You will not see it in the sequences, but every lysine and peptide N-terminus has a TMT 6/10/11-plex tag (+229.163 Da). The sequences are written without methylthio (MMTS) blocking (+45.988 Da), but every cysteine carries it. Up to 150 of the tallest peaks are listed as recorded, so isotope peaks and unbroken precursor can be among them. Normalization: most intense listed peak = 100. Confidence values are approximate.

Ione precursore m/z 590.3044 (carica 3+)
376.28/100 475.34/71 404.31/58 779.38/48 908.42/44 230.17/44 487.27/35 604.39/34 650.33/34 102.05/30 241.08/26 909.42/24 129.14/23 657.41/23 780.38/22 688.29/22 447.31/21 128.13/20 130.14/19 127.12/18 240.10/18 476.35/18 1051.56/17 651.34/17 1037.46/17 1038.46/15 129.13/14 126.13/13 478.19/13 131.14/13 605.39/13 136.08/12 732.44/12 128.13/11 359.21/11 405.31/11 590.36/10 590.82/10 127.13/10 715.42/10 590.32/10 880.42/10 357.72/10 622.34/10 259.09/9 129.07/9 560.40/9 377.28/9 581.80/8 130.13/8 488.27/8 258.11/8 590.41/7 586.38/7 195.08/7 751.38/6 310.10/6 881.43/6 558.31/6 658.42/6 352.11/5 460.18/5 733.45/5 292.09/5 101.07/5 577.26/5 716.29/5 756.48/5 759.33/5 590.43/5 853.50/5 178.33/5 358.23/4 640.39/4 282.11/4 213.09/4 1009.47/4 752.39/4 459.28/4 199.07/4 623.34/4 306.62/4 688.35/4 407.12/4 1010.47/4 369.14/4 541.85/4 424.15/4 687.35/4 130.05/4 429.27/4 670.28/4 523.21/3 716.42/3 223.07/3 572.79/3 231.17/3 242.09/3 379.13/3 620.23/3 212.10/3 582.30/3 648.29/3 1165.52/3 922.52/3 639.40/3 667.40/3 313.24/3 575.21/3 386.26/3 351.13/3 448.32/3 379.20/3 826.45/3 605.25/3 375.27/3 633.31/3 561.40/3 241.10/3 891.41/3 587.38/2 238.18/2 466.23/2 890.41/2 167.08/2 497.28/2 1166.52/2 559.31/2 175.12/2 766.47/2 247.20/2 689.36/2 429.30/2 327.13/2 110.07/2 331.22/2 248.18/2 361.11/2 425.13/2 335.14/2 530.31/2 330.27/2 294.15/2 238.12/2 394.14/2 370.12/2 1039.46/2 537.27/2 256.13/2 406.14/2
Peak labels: 376.28 -> y1 +K, 475.34 -> y2 +V, 238.18 -> y2(2+), 604.39 -> y3 +E, 732.44 -> y4 +Q, 359.21 -> b1 +E, 487.27 -> b2 +Q, 650.33 -> b3 +Y, 779.38 -> b4 +E, 908.42 -> b5 +E, 1037.46 -> b6 +E, 1165.52 -> b7 +Q, 586.38 -> y3-H2O, 715.42 -> y4-NH3, 357.72 -> y4-H2O(2+), 633.31 -> b3-NH3, 890.41 -> b5-H2O, 331.22 -> a1, 459.28 -> a2, 622.34 -> a3, 751.38 -> a4, 880.42 -> a5, 1009.47 -> a6, 240.10 -> internal EQ-H2O, 241.08 -> internal EE-H2O, 258.11 -> internal EQ, 259.09 -> internal EE, 101.07 -> imm. Q, 102.05 -> imm. E, 136.08 -> imm. Y, 230.17 -> intact tag, 126.13 -> tag reporter, 127.12 -> tag reporter, 127.13 -> tag reporter, 128.13 -> tag reporter, 128.13 -> tag reporter, 129.13 -> tag reporter, 129.14 -> tag reporter, 130.13 -> tag reporter, 130.14 -> tag reporter, 131.14 -> tag reporter, 231.17 -> intact tag+i, 241.10 -> internal EQ-H2O+i, 242.09 -> internal EE-H2O+i, 377.28 -> y1+i, 476.35 -> y2+i, 488.27 -> b2+i, 587.38 -> y3-H2O+i, 605.39 -> y3+i, 623.34 -> a3+i, 651.34 -> b3+i, 716.42 -> y4-NH3+i, 733.45 -> y4+i, 752.39 -> a4+i, 780.38 -> b4+i, 881.43 -> a5+i, 891.41 -> b5-H2O+i, 909.42 -> b5+i, 1010.47 -> a6+i, 1038.46 -> b6+i, 1039.46 -> b6+2i, 1166.52 -> b7+i
Plausible peptides:
#1 EQYEEEQEVK - 99%
Modifications: only the fixed ones | Monoisotopic mass: 1767.8933 Da | Matched intensity: 67% | Bonds covered: 9 of 9 | From protein: Myosin, heavy chain 15 (Myh15, E9Q264) | Precursor neutral mass: 1767.891 Da | Residues whose order the peaks leave open: none

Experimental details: The sample originates from Mus musculus. Conditions of this sample: strain: C57BL/6J; material: quadriceps muscle; extract: TiO2 phosphopeptide enrichment (acetyl-lysine flow-through); sex: female; mixed groups: young, aged, aged + Corylin, pooled reference. Digestion protease: trypsin. Spectra were acquired on Orbitrap Fusion Lumos.